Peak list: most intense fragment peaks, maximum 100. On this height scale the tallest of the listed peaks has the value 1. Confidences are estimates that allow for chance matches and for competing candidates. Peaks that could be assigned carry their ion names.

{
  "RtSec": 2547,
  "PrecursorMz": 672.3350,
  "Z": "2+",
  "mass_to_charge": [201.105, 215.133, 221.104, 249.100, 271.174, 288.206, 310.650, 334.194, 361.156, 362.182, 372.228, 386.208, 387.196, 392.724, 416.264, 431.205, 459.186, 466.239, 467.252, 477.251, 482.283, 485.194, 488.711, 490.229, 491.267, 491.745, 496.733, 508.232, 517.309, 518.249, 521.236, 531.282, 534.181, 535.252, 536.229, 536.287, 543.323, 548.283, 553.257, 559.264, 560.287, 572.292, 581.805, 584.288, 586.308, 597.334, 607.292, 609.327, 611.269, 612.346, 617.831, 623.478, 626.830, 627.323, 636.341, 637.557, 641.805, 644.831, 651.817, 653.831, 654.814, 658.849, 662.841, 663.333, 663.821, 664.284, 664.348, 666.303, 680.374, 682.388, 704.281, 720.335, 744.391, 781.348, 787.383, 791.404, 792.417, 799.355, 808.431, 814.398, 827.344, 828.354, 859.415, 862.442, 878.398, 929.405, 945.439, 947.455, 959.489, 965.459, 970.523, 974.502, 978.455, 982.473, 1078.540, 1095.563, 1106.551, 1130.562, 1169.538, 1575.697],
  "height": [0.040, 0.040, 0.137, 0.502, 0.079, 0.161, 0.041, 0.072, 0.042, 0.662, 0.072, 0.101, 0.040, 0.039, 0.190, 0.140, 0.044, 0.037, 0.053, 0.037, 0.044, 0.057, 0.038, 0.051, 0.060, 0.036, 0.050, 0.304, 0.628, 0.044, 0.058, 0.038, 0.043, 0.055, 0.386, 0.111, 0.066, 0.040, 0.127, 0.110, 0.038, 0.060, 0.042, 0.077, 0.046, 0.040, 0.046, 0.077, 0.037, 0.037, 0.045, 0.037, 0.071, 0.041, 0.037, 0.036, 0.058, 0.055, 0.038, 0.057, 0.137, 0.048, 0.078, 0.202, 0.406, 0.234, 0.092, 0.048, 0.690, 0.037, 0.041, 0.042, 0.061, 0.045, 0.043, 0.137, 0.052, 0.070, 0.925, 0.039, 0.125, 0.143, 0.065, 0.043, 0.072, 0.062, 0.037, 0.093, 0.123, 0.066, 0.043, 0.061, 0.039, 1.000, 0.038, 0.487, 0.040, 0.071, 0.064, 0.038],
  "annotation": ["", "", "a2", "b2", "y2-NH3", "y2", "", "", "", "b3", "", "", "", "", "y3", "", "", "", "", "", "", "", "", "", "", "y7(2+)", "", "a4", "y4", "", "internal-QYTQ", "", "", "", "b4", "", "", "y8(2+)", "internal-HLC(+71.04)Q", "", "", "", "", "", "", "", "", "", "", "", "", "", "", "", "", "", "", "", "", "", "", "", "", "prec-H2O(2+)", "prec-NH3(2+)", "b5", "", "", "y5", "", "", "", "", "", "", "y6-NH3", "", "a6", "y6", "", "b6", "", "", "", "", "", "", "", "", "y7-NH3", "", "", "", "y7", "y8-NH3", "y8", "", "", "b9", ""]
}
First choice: (-17.03)-QHLC(+71.04)QYTQLR
How sure: very high, 99%
Modified residues: cyclisation to pyroglutamate on the N-terminus and propionamide on C4
Monoisotopic mass: 1342.6452 Da
Precursor error: +7.6 ppm
Precursor neutral mass: 1342.655 Da

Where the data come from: Taxonomy: Homo sapiens. Experimental condition: material: cerebral cortex; clinical group: chronic traumatic encephalopathy; extract: sarkosyl-insoluble fraction. Enzyme: trypsin. Mass spectrometer used: timsTOF Pro.